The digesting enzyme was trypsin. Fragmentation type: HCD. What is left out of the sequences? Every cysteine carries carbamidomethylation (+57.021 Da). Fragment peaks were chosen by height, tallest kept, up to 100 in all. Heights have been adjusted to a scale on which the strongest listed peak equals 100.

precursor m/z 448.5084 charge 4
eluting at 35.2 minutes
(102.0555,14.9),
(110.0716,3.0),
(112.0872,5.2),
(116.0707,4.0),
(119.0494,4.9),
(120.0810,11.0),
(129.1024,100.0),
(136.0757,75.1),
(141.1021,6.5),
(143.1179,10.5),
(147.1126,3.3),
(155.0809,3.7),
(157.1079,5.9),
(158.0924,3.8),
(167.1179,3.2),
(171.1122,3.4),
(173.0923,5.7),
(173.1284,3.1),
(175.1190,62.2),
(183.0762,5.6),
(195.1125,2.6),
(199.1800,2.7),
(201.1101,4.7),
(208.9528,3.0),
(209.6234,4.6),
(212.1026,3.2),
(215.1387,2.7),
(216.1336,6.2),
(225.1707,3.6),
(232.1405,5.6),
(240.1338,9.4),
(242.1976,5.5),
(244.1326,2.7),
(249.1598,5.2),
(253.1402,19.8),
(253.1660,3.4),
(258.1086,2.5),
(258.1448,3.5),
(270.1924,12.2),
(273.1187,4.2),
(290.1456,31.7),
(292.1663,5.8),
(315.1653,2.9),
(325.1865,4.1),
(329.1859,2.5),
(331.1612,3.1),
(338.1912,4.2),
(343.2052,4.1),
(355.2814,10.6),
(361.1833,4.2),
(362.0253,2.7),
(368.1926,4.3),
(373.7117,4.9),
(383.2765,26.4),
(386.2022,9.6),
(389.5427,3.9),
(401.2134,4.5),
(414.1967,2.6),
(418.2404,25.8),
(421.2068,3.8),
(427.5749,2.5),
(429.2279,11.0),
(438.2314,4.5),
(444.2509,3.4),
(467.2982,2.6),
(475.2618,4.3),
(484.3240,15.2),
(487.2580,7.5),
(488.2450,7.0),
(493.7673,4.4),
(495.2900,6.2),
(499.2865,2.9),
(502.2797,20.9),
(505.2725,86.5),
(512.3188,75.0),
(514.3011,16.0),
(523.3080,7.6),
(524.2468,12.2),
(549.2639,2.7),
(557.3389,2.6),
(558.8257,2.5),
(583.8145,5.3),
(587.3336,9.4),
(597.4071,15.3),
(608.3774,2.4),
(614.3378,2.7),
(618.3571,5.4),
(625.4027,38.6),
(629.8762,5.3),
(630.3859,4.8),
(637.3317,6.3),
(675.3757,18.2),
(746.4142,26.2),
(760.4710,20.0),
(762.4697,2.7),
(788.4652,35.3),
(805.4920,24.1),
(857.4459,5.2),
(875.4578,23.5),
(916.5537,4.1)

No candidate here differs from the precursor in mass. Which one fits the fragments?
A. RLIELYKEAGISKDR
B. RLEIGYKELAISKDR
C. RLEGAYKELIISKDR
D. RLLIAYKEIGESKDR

A, which is RLIELYKEAGISKDR. How many b and y ions does each candidate match? 25 for A, 10 for B, 9 for C and 8 for D.

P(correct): 99%
Fragment matches:
immonium E 102.0555
immonium R-17 112.0872
immonium Y 136.0757
internal GI-28 143.1179
y1-18 157.1079
y1-17 158.0924
internal GI 171.1122
y1 175.1190
y3-17(2+) 201.1101
y3(2+) 209.6234
internal SK 216.1336
internal KE-18 240.1338
a2 242.1976
y4-18(2+) 244.1326
y4(2+) 253.1402
b2-17 253.1660
internal EAG 258.1086
internal KE 258.1448
b2 270.1924
y2-17 273.1187
y2 290.1456
internal YK 292.1663
y6-18(2+) 329.1859
internal SKD 331.1612
y6(2+) 338.1912
a3 355.2814
y7(2+) 373.7117
b3 383.2765
internal KEAG 386.2022
y10(3+) 389.5427
y3-17 401.2134
y3 418.2404
internal YKE 421.2068
y8-18(2+) 429.2279
y8(2+) 438.2314
prec-17(4+) 444.2509
a4 484.3240
y4-18 487.2580
y4-17 488.2450
y9-17(2+) 493.7673
b4-17 495.2900
y9(2+) 502.2797
y4 505.2725
b4 512.3188
b8-18(2+) 514.3011
b8(2+) 523.3080
b9(2+) 558.8257
y10(2+) 583.8145
b10(2+) 587.3336
a5 597.4071
b5-17 608.3774
y5 618.3571
b5 625.4027
y6 675.3757
y7 746.4142
a6 760.4710
b6 788.4652
y8-18 857.4459
y8 875.4578
b7 916.5537